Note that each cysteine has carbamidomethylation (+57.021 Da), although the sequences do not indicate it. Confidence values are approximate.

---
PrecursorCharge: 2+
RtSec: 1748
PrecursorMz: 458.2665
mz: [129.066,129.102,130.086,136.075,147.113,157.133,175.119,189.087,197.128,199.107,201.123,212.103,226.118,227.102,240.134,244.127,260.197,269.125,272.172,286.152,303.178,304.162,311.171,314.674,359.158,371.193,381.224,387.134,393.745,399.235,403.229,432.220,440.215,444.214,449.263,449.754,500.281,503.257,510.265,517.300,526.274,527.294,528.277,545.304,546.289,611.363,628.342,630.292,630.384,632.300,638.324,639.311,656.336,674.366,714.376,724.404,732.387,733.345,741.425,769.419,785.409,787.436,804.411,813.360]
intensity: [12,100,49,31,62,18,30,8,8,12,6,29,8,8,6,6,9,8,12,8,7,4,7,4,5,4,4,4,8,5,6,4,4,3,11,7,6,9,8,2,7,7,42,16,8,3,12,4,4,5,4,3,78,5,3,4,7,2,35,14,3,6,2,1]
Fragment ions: 147.113 -> y1, 260.197 -> y2, 517.300 -> y4, 630.384 -> y5, 393.745 -> y6++, 286.152 -> b2, 399.235 -> b3, 528.277 -> b4, 656.336 -> b5, 769.419 -> b6, 129.102 -> y1-H2O, 130.086 -> y1-NH3, 269.125 -> b2-NH3, 381.224 -> b3-H2O, 510.265 -> b4-H2O, 638.324 -> b5-H2O, 639.311 -> b5-NH3, 500.281 -> a4, 628.342 -> a5, 741.425 -> a6, 449.263 -> precursor-H2O++, 449.754 -> precursor-NH3++, 371.193 -> internal LEQ, 527.294 -> internal RLEQ
Likeliest peptide: ERLEQIK
Confidence: fairly high, 90%
Precursor mass error: -0.1 ppm
Share of listed intensity explained: 60%
Backbone bonds with an ion: 6 of 6
Neutral mass: 914.518 Da

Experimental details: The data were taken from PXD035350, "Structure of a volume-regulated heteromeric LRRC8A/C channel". Species listed for the study: Homo sapiens and Mus musculus. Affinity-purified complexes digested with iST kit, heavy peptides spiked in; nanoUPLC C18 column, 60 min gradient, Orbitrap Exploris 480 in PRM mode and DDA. For digestion, trypsin was used. Instrument | Orbitrap Exploris 480.